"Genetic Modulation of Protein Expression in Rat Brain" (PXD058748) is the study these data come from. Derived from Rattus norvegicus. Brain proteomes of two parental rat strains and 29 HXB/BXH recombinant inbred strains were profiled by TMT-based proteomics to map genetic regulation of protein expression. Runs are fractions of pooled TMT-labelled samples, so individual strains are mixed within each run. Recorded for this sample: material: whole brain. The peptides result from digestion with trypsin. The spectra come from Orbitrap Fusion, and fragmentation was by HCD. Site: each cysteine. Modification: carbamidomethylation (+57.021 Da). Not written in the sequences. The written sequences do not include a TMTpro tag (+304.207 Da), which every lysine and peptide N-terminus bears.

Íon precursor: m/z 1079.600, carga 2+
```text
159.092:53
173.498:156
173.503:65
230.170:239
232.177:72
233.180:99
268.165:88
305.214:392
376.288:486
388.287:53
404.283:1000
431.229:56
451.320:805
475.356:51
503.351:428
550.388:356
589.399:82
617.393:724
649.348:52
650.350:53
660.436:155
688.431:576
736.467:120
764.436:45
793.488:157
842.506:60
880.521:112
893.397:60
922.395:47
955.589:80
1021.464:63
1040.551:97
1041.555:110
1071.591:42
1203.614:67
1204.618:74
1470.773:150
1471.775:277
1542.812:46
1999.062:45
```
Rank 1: VVNAPGLYCSGWVK
Confidence: 0.99
Could also be: nothing close
PTMs: only the fixed ones; Molecular formula: C87[13C]14H158N20[15N]4O25S; Share of listed intensity explained: 82%; Cleavages seen: 12 of 13; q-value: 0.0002; From protein: NADPH:adrenodoxin oxidoreductase, mitochondrial (Fdxr, P56522); Location: 390-403; Taxon: Rattus norvegicus; Observed mass: 2157.185 Da; Order not fixed by the main ion series: P5-G6
Peak labels: immonium W at 159.092 | internal-PGL at 268.165 | intact tag at 305.214 | a1 at 376.288 | b1 at 404.283 | internal-PGLY at 431.229 | y1 at 451.320 | a2 at 475.356 | b2 at 503.351 | y2 at 550.388 | a3 at 589.399 | b3 at 617.393 | a4 at 660.436 | b4 at 688.431 | y3 at 736.467 | y4 at 793.488 | b6 at 842.506 | y5 at 880.521 | b7 at 955.589 | y6 at 1040.551 | y6 isotope at 1041.555 | y7 at 1203.614 | y7 isotope at 1204.618 | y10 at 1470.773